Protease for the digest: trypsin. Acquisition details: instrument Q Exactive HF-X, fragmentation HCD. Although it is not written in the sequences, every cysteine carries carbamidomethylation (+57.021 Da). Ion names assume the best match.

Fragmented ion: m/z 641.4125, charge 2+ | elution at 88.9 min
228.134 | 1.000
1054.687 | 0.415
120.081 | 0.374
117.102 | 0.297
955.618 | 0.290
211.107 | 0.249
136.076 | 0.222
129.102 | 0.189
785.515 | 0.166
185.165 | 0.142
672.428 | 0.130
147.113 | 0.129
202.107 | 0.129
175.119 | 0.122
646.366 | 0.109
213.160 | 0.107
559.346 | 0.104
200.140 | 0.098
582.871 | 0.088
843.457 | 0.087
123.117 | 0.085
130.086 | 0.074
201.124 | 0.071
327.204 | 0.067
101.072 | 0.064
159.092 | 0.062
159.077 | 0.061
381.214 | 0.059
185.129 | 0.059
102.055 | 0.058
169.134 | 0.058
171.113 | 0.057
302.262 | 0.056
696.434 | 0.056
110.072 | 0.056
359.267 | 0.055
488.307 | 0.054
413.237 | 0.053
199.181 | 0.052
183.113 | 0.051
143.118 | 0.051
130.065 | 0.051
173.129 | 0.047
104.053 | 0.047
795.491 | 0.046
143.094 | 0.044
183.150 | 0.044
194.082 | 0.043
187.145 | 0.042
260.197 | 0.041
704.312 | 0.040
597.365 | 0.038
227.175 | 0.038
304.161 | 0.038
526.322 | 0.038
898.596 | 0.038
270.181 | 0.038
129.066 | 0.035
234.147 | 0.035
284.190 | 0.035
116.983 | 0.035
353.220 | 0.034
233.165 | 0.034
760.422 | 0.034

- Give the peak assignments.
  [(147.113, "y_1"), (260.197, "y_2"), (359.267, "y_3"), (488.307, "y_4"), (559.346, "y_5"), (672.428, "y_6"), (785.515, "y_7"), (898.596, "y_8"), (955.618, "y_9"), (1054.687, "y_10"), (228.134, "b_2"), (327.204, "b_3"), (129.102, "y_1-18"), (130.086, "y_1-17"), (582.871, "y_11-18(2+)"), (211.107, "b_2-17"), (200.140, "a_2"), (143.118, "GL-28 internal"), (171.113, "GL internal"), (185.129, "LA internal"), (185.165, "VI-28 internal"), (199.181, "LL-28 internal"), (213.160, "VI internal"), (227.175, "LL internal"), (270.181, "VGL internal"), (413.237, "LAEV internal"), (101.072, "immonium Q"), (102.055, "immonium E")]

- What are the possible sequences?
  VQVGLLLAEVIK, confident, 99%

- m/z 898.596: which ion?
  At m/z 898.596: y_8, corresponding to the last 8 residues (LLLAEVIK), charge 1+.

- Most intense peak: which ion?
  m/z 228.134 represents b_2, namely the first 2 residues (VQ), charge 1+.

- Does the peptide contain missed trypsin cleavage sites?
  Zero.

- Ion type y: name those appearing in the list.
  y1, y2, y3, y4, y5, y6, y7, y8, y9 and y10.